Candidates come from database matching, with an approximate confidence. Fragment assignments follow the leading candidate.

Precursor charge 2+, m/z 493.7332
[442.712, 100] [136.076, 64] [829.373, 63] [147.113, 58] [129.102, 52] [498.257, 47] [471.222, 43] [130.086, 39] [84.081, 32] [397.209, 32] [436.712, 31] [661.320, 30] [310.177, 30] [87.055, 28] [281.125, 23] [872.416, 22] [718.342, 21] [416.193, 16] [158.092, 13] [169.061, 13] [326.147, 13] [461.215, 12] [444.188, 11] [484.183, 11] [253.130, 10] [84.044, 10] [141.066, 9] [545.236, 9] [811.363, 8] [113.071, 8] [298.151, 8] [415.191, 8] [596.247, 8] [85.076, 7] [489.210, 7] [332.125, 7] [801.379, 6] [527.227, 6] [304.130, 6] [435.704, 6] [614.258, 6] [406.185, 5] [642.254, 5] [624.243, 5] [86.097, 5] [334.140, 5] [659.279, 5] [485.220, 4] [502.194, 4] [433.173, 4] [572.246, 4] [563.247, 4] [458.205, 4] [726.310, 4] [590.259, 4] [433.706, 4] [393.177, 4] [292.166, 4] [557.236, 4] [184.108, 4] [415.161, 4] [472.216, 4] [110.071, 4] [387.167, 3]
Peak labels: 136.076 [imm Y] | 147.113 [y1] | 129.102 [y1-18] | 130.086 [y1-17] | 84.081 [imm K-17] | 397.209 [y3] | 310.177 [y2] | 461.215 [b3] | 444.188 [b3-17] | 84.044 [imm E-18] | 659.279 [b5-18] | 485.220 [precursor-17^2] | 572.246 [b4-18] | 590.259 [b4] | 292.166 [y2-18]
Sequences that fit:
* (ac)-RN(deam)FESYK: 99%
Modified residues: acetylation on the N-terminus and deamidation on N2 | Theoretical neutral mass: 985.4505 Da | Precursor error: +1.4 ppm | Bond coverage: 4 of 6 | Observed mass: 985.452 Da | Stretches of unproven order: R1-F3

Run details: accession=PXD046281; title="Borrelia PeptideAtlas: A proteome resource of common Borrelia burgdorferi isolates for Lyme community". Taxonomy: Borreliella burgdorferi. Recorded for this sample: run type: fraction series; strain: B31-5A4; extract: total proteome, high pH reversed-phase fractionation; fraction: fraction 9.